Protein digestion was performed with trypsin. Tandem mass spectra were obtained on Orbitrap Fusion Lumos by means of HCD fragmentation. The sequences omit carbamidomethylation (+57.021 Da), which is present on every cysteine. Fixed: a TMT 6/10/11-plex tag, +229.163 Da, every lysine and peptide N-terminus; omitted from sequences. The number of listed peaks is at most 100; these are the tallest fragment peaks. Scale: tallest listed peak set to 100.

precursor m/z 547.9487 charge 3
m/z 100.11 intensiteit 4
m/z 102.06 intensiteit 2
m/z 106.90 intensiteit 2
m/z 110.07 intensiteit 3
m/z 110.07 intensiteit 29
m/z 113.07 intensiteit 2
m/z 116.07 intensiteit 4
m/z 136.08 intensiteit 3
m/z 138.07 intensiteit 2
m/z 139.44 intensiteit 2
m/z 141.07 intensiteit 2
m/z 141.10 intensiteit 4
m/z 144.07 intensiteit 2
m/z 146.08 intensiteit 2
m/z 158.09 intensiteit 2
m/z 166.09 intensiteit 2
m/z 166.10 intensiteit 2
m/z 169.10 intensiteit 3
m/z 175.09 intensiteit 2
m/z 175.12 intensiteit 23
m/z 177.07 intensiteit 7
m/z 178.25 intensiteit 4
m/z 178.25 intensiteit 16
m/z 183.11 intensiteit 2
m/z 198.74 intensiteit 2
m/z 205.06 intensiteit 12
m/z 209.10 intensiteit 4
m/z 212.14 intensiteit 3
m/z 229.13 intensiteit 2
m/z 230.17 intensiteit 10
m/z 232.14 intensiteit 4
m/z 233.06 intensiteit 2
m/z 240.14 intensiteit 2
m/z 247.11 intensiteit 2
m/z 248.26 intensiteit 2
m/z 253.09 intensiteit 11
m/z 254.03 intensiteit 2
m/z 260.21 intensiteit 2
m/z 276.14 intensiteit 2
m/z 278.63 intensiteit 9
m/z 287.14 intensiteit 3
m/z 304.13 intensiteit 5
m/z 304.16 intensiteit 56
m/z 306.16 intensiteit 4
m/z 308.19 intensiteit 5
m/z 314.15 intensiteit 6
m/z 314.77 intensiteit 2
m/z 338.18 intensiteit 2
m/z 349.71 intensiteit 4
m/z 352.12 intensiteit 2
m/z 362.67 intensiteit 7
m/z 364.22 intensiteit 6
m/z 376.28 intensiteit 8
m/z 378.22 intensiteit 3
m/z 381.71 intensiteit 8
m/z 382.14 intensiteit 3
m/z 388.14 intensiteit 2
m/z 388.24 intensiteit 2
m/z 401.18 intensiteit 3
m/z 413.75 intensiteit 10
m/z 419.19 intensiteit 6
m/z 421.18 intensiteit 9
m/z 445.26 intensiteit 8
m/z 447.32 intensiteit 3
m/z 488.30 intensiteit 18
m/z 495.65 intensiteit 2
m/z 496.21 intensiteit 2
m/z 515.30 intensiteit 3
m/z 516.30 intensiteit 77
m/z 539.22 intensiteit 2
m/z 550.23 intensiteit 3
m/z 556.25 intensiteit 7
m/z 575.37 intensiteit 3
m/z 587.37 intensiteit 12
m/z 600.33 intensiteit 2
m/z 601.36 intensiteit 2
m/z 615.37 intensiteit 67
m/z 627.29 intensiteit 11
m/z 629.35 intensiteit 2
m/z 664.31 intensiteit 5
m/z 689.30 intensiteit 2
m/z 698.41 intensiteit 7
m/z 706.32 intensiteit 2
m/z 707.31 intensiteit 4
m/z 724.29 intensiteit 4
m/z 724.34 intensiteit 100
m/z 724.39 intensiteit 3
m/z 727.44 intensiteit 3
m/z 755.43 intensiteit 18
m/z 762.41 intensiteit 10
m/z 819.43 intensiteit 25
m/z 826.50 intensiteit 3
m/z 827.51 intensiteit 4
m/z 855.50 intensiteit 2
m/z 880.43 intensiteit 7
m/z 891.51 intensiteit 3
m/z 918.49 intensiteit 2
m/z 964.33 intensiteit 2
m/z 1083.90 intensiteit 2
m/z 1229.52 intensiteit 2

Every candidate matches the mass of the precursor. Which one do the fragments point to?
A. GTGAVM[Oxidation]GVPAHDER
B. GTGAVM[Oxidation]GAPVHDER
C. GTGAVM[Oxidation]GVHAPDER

Answer: A
Number of matched b and y ions: 17 for A, 12 for B and 13 for C.

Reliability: 99%
Identified fragments: imm E (102.06), imm H (110.07), internal PA-28 (141.10), y1-17 (158.09), internal PA (169.10), y1 (175.12), internal M[Oxidation]G-28 (177.07), internal M[Oxidation]G (205.06), internal AH (209.10), intact tag (230.17), internal VM[Oxidation] (247.11), internal HD (253.09), y4^2 (278.63), y2-17 (287.14), internal VM[Oxidation]G (304.13), y2 (304.16), internal PAH (306.16), y5^2 (314.15), y6^2 (362.67), internal HDE (382.14), b2 (388.24), y3-18 (401.18), y3 (419.19), internal PAHD (421.18), b3 (445.26), a4 (488.30), b4 (516.30), y4-17 (539.22), internal PAHDE (550.23), y4 (556.25), a5 (587.37), b5 (615.37), y5 (627.29), b6-64 (698.41), y6-18 (706.32), y6-17 (707.31), y6 (724.34), b7-64 (755.43), b6 (762.41), b7 (819.43), y8 (880.43), b8 (918.49)